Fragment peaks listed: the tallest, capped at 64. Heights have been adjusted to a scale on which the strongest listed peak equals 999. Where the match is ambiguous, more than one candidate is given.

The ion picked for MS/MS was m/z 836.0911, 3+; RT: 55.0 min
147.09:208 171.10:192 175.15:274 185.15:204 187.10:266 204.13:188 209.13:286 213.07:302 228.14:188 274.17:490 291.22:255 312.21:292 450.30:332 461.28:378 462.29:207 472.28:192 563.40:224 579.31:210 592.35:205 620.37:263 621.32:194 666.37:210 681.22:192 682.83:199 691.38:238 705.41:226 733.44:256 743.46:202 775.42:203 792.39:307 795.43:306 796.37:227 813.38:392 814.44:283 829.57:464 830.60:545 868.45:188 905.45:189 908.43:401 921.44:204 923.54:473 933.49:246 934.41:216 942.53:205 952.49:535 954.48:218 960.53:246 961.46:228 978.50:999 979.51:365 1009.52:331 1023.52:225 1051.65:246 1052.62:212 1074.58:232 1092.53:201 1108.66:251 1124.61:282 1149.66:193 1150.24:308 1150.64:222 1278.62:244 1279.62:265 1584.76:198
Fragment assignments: 147.09 is y1 +K, 743.46 is y7, 1009.52 is y9 +HE, 1108.66 is y10 +V, 792.39 is y14 2+, 1092.53 is y19 2+, 1149.66 is y20 2+ +N, 209.13 is b2 +HA, 923.54 is b8, 905.45 is b8-H2O
Peptide matches:
- HANILSTWMTNEVHEGLQNAIK - 90%
Theoretical neutral mass: 2505.2434 Da
Error: +3.2 ppm
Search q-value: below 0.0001
Protein's organism: Nitrosopumilus maritimus
Precursor neutral mass: 2505.251 Da

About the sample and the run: This one is from Nitrosopumilus maritimus SCM1. Experimental condition: strain: SCM1; material: whole cells; medium: trace metal clean medium with 1 mM ammonia. Protease: trypsin. The peptides were measured on Orbitrap Fusion. Fragment masses are of low resolution, good to about 0.5 m/z.